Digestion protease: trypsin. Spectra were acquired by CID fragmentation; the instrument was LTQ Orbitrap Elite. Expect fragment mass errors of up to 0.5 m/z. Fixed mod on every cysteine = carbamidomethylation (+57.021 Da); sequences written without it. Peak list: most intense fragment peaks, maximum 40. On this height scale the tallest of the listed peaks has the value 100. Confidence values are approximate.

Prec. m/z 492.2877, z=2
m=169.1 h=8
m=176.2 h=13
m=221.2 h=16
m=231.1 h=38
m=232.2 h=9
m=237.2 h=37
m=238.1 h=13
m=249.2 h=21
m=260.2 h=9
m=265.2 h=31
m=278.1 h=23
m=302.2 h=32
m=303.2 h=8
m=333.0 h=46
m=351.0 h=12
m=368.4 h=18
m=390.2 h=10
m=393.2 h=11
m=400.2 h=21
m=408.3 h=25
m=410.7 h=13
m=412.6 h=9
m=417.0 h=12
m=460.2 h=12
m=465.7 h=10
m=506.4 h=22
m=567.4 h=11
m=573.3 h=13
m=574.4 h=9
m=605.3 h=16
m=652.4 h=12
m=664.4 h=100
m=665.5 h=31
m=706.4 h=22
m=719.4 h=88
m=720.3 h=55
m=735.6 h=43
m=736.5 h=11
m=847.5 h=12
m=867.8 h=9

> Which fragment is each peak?
221.2  a2
231.1  b2-H2O
249.2  b2
260.2  y2
302.2  b3-H2O
333.0  y6(2+)
368.4  y7(2+)
567.4  y5
664.4  y6
665.5  y6 13C
706.4  b7-H2O
735.6  y7
736.5  y7 13C

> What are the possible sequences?
FTAPGLHLK - very high

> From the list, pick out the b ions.
b2.

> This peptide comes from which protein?
Angiotensinogen (AGT, P01019), residues 203 to 211.

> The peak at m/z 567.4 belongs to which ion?
The peak at m/z 567.4 comes from y5, that is, the last 5 residues (GLHLK), charge 1+.

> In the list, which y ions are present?
y2, y5, y6 and y7.